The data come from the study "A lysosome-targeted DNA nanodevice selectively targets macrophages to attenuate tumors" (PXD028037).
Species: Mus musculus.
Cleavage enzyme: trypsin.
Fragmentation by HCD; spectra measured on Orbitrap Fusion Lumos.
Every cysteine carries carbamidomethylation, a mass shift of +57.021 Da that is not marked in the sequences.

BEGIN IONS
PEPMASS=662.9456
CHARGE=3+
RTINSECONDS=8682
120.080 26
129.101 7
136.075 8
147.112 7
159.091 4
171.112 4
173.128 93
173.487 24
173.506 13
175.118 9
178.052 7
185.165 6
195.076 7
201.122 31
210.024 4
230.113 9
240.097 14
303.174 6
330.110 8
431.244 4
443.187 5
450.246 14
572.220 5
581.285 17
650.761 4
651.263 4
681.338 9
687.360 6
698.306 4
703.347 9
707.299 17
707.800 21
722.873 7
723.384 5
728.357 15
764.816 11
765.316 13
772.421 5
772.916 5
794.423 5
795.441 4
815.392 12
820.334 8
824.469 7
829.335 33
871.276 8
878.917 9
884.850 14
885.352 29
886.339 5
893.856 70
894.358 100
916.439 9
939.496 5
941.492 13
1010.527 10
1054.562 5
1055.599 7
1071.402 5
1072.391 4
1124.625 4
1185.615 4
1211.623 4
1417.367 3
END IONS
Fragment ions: y1 at 175.118; y2 at 303.174; y3 at 450.246; y4 at 581.285; y5 at 728.357; y6 at 815.392; y7 at 916.439; y10(2+) at 650.761; y11(2+) at 707.299; y12(2+) at 764.816; y13(2+) at 829.335; y14(2+) at 893.856; b2 at 201.122; b9 at 1071.402; y11-H2O(2+) at 698.306; y13-H2O(2+) at 820.334; y14-H2O(2+) at 884.850; y14-NH3(2+) at 885.352; a2 at 173.128; imm. F at 120.080; y10(2+) iso1 at 651.263; y11(2+) iso1 at 707.800; y12(2+) iso1 at 765.316; y14(2+) iso1 at 894.358
Ranked matches:
1) SLEEDICSDTSFMFQR with a sodium ion in place of a proton (+21.982 Da) (unlocalised): good
Protein match: Annexin A4 (Anxa4, P97429)
Protein positions: 135-150
Taxon: Mus musculus